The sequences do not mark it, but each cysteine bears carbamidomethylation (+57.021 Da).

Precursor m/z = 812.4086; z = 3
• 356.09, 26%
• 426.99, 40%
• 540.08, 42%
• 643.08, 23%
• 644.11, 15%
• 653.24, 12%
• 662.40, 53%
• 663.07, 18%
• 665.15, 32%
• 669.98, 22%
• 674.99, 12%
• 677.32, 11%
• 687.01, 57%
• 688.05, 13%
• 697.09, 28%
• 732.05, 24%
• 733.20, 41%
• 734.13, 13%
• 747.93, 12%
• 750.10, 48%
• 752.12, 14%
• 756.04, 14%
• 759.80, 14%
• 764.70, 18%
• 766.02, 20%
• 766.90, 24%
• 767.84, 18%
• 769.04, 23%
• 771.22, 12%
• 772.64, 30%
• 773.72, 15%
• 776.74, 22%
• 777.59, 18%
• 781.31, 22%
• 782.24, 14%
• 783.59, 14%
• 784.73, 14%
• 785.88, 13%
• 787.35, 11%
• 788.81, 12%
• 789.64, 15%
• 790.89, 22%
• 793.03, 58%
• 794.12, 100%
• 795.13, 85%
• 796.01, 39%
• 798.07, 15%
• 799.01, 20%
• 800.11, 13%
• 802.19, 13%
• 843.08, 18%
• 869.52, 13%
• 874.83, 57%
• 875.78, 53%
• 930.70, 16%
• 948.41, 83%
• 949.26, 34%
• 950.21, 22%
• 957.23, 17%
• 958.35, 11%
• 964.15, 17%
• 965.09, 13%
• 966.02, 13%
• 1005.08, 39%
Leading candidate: [Formyl]-VLDALFPSVLGGTCAIPGAFGCGK
Assignment confidence: about even, 40%
Observed mass: 2434.204 Da
Annotated peaks: 948.41: y19++ | 793.03: y8 | 874.83: y18++ | 687.01: b6 | 540.08: b5 | 733.20: y15++ | 426.99: b4 | 1005.08: y20++ | 356.09: b3 | 688.05: b6 isotope

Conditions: Digestion of the proteins employed trypsin. Fragmentation mode: CID. Low-resolution MS/MS; allow 0.5 m/z on fragment masses.